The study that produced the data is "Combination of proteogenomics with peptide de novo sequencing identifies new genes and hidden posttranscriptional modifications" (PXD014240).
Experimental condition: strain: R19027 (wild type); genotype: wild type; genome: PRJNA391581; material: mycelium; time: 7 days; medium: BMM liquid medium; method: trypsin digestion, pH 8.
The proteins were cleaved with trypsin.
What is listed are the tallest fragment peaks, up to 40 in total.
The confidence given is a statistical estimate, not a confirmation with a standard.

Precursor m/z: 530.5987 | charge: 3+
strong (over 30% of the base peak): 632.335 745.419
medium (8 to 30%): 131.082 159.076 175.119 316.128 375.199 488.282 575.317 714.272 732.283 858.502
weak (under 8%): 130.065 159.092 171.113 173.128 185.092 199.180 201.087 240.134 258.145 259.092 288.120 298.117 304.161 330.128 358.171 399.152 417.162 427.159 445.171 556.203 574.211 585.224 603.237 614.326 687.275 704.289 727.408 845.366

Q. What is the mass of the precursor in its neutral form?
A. 1588.774 Da, which is the difference m/z − 1.00728 multiplied by 3.

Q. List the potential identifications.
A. SAEEWEILGSLAER
Conf.: 99%

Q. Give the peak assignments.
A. a2 at 131.08, b2 at 159.08, imm W at 159.09, internal LG at 171.11, y1 at 175.12, internal AE at 201.09, internal LGS-H2O at 240.13, internal LGS at 258.15, internal EE at 259.09, b3 at 288.12, internal EW-H2O at 298.12, y2 at 304.16, internal EW at 316.13, internal AEE at 330.13, y3-NH3 at 358.17, y3 at 375.20, b4-H2O at 399.15, b4 at 417.16, internal EEW-H2O at 427.16, internal EEW at 445.17, y4 at 488.28, internal EEWE at 574.21, y5 at 575.32, b5-H2O at 585.22, b5 at 603.24, y6-H2O at 614.33, y6 at 632.34, a6 at 704.29, b6-H2O at 714.27, y7-H2O at 727.41, b6 at 732.28, y7 at 745.42, b7 at 845.37, y8 at 858.50

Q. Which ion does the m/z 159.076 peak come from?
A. m/z 159.076 is due to b2, that is, the first 2 residues (SA), charge 1+.

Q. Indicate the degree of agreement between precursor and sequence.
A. theoretical_mz=530.5984; error=+0.6 ppm.